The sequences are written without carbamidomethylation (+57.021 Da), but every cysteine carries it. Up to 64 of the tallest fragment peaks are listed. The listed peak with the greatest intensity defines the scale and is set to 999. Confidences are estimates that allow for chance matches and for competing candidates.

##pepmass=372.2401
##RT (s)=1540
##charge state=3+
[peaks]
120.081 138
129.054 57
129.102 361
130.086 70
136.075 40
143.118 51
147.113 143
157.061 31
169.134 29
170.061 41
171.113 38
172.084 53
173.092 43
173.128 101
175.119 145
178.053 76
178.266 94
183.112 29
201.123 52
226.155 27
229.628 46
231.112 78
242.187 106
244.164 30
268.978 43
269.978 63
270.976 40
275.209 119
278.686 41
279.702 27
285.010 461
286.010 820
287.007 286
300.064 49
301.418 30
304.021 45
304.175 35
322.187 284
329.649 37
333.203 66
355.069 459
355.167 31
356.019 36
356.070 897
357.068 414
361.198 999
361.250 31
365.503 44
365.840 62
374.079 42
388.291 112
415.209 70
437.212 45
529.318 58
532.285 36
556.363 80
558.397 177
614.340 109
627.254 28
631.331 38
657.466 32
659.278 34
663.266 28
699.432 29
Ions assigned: 361.198: b3, 129.102: y1-H2O, 558.397: y5, 147.113: y1, 120.081: immonium F, 275.209: y2, 388.291: y3, 614.340: b6, 130.086: y1-NH3, 333.203: a3, 229.628: b4^2, 304.175: b2, 657.466: y6, 279.702: y5^2
Putative peptide: RFGPVGILKK 99%
PTMs: none; Molecular formula: C53H91N15O11; Theoretical neutral mass: 1113.7022 Da; Backbone bonds with an ion: 8 of 9; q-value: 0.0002; Neutral mass: 1113.698 Da; Order not fixed by the main ion series: R1-F2

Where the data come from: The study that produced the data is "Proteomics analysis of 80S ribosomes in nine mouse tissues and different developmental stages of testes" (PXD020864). Taxon: Mus musculus. Protein cleavage by trypsin. The fragmentation method was HCD, and the measurements were made on Orbitrap Fusion Lumos.